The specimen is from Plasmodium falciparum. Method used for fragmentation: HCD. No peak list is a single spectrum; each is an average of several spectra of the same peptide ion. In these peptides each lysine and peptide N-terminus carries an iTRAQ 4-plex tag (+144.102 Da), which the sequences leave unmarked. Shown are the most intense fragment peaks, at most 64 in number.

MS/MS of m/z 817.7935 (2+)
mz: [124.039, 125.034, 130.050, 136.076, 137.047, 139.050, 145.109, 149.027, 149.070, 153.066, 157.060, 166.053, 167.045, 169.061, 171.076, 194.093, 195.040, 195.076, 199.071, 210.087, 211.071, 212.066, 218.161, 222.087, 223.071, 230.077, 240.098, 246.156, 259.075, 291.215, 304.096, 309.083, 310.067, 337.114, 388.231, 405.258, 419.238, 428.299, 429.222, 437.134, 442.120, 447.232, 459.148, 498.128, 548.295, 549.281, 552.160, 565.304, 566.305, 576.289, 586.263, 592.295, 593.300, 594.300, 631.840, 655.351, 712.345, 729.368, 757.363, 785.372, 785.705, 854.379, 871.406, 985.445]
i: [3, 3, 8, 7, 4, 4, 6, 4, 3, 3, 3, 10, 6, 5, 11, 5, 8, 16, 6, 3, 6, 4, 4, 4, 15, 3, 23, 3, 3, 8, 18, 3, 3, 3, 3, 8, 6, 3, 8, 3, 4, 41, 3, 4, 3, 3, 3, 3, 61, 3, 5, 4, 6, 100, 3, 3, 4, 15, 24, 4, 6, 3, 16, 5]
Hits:
* TSNFYNNDDSS(ph)M(ox) [toss-up]
* TSNFYNNDDS(ph)SM(ox) [toss-up]
The site of the modification is ambiguous.
What each peak is under the best match: 166.053 y1; 246.156 b1; 447.232 b3; 594.300 b4; 757.363 b5; 871.406 b6; 985.445 b7; 437.134 y4-H3PO4; 552.160 y5-H3PO4; 429.222 b3-H2O; 576.289 b4-H2O; 854.379 b6-NH3; 218.161 a1; 419.238 a3; 566.305 a4; 729.368 a5; 230.077 int. ND; 459.148 int. NNDD; 136.076 imm(Y); 145.109 tag ion